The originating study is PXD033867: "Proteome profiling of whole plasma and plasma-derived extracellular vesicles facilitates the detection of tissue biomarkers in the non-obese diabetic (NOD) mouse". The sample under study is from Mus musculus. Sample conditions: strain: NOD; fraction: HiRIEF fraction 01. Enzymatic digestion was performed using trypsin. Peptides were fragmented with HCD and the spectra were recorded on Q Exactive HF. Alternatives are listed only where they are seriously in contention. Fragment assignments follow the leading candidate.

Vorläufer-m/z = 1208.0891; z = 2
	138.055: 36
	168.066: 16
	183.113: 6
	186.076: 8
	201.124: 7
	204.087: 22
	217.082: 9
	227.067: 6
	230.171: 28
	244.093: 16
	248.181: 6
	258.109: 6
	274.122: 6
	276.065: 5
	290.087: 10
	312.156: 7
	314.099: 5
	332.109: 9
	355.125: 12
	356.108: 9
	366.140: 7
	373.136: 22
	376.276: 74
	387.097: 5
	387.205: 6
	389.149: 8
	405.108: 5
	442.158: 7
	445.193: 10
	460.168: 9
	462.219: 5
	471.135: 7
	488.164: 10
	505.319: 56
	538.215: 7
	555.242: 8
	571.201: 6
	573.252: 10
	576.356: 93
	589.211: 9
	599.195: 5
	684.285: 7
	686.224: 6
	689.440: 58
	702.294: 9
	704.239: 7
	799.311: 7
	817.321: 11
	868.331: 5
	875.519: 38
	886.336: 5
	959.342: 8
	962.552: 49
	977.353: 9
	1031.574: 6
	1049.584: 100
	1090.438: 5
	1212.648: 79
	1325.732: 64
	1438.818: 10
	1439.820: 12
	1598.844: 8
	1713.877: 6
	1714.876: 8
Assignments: y1 +K(tmt) at 376.276, y2 +E at 505.319, y3 +A at 576.356, y4 +L at 689.440, y5 +W at 875.519, y6 +S at 962.552, y7 +S at 1049.584, y8 +Y at 1212.648, y9 +L at 1325.732, y10 +I at 1438.818, y11 +C(cam) at 1598.844, y12 +D at 1713.877, b2 +LS at 201.124, b4 +ED at 445.193, b5 +Q at 573.252, b6 +E at 702.294, b7 +D at 817.321, b8 +C(cam) at 977.353, b9 +I at 1090.438, y7-18 at 1031.574, b2-18 at 183.113, b3-18 at 312.156, b5-18 at 555.242, b6-18 at 684.285, b7-18 at 799.311, b8-18 at 959.342, internal-SE at 217.082, internal-DQ at 244.093, internal-QE at 258.109, internal-C(cam)I at 274.122, internal-DC(cam) at 276.065, internal-SED-18 at 314.099, internal-SED at 332.109, internal-EDQ-18 at 355.125, internal-EDQ at 373.136, internal-EDC(cam)-18 at 387.097, internal-C(cam)IL at 387.205, internal-DC(cam)I at 389.149, internal-EDC(cam) at 405.108, internal-SEDQ at 460.168, internal-DQED at 488.164, intact tag at 230.171, y10 iso1 at 1439.820, y12 iso1 at 1714.876
Putative peptide: LSEDQEDC(cam)ILYSSWLAEK(tmt) - very high, 99%
Modifications: carbamidomethylation on C8 and a TMT 6/10/11-plex tag on K18 | Elemental formula: C103[13C]4H164N23[15N]O37S | Monoisotopic mass: 2414.1514 Da | Precursor mass error: +5.0 ppm | Matched intensity: 83% | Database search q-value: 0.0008 | Species: Mus musculus | Observed mass: 2414.164 Da | Stretches of unproven order: L1-S2, E3-D4